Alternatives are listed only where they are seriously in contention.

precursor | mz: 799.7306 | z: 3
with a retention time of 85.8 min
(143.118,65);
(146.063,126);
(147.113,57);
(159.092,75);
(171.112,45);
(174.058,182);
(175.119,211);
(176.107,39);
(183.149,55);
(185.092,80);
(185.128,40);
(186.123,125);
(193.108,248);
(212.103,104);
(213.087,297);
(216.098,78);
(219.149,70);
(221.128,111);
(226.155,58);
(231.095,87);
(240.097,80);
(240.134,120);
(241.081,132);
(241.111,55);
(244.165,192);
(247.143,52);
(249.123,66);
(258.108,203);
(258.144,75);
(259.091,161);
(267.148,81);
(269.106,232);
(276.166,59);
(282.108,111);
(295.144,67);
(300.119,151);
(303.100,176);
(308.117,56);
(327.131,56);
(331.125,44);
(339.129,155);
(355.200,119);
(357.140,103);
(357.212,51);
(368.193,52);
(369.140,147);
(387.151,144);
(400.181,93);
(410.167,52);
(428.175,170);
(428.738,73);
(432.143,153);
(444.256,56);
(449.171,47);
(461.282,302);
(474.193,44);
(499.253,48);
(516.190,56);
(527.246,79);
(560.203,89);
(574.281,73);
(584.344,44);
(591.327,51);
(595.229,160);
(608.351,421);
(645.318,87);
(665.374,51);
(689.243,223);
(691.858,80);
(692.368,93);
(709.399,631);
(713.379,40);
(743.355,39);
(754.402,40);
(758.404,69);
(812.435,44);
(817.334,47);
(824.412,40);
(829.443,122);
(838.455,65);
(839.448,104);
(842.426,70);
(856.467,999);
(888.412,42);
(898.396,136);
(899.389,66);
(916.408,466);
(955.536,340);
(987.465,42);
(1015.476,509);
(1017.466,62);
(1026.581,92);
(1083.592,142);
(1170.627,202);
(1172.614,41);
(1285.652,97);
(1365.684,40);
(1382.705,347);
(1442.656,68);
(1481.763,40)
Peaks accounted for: 175.119 is y1 +R | 276.166 is y2 +T | 461.282 is y4 +GK | 608.351 is y5 +F | 709.399 is y6 +T | 355.200 is y6++ | 856.467 is y7 +F | 428.738 is y7++ | 955.536 is y8 +V | 1026.581 is y9 +A | 1083.592 is y10 +G | 1170.627 is y11 +S | 1285.652 is y12 +D | 1382.705 is y13 +P | 691.858 is y13++ | 1481.763 is y14 +V | 174.058 is b1 +[Acetyl]-M | 303.100 is b2 +E | 432.143 is b3 +E | 560.203 is b4 +Q | 689.243 is b5 +E | 817.334 is b6 +K | 916.408 is b7 +V | 1015.476 is b8 +V | 1442.656 is b13 | 444.256 is y4-NH3 | 591.327 is y5-NH3 | 692.368 is y6-NH3 | 838.455 is y7-H2O | 839.448 is y7-NH3 | 1365.684 is y13-NH3 | 898.396 is b7-H2O | 899.389 is b7-NH3 | 146.063 is a1 | 888.412 is a7 | 143.118 is int. AV-CO | 171.112 is int. AV | 185.092 is int. PD-CO | 186.123 is int. GK | 213.087 is int. PD | 216.098 is int. SGA | 219.149 is int. VF-CO | 221.128 is int. FT-CO | 240.097 is int. EQ-H2O | 240.134 is int. EK-H2O | 241.081 is int. EE-H2O | 247.143 is int. VF | 249.123 is int. FT | 258.108 is int. EQ | 258.144 is int. EK | 259.091 is int. EE | 282.108 is int. PDS-H2O | 300.119 is int. PDS | 331.125 is int. DSGA | 357.140 is int. PDSG | 357.212 is int. EKV | 369.140 is int. EEQ-H2O | 387.151 is int. EEQ | 428.175 is int. PDSGA | 516.190 is int. EEQE | 527.246 is int. PDSGAV
What it could be:
* [Acetyl]-MEEQEKVVPDSGAVFTFGKTR - confident
PTMs: acetylation on the N-terminus
Precursor mass error: +0.7 ppm
Cleavages seen: 19 of 20
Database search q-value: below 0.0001
Source protein: X-linked retinitis pigmentosa GTPase regulator (RPGR, A0A3Q2I5B0)
Neutral mass: 2396.170 Da
Residues whose order the peaks leave open: G18-K19

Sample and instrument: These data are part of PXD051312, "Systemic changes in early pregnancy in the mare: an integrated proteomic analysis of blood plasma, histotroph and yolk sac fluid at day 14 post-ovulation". Sampled organism(s): Equus caballus. Cleaved with trypsin. Note that fragmentation was by HCD.